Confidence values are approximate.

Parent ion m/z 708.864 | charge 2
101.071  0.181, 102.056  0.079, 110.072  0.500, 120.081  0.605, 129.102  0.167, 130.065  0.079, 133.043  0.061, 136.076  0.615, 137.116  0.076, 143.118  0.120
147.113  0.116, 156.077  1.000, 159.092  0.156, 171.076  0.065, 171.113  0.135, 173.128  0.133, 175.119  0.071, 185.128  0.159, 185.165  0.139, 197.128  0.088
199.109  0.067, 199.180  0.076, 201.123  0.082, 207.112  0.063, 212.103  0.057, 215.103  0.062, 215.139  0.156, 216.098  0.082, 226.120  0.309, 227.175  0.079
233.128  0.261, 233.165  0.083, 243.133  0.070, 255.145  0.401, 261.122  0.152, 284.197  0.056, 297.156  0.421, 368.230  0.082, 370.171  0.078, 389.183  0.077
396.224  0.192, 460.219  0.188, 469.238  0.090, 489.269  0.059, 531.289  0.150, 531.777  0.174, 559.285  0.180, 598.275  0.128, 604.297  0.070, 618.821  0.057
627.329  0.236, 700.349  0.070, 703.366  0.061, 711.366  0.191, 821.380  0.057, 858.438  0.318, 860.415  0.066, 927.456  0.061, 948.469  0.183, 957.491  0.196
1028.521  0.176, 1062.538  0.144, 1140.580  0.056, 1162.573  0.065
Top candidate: YPQAVFLEVDVH
Conf.: 99%
Runners-up: none
Mods: none
Elemental formula: C67H97N15O19
Explained intensity: 72%
Bond coverage: 11 of 11
Taxon: Homo sapiens
Residues the ladder does not order: none
Annotated peaks:
156.077: y(1)
255.145: y(2)
370.171: y(3)
469.238: y(4)
598.275: y(5)
711.366: y(6)
858.438: y(7)
957.491: y(8)
627.329: y(11)++
261.122: b(2)
389.183: b(3)
460.219: b(4)
559.285: b(5)
948.469: b(8)
1162.573: b(10)
618.821: y(11)-NH3++
233.128: a(2)
531.289: a(5)
700.349: precursor-NH3++
143.118: internal AV-CO
171.113: internal AV
215.103: internal VD
215.139: internal LE-CO
226.120: internal PQ
243.133: internal LE
297.156: internal PQA
396.224: internal PQAV
489.269: internal VFLE
101.071: Q immonium
102.056: E immonium
110.072: H immonium
120.081: F immonium
136.076: Y immonium

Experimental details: The sample comes from Homo sapiens. The fragmentation method was HCD.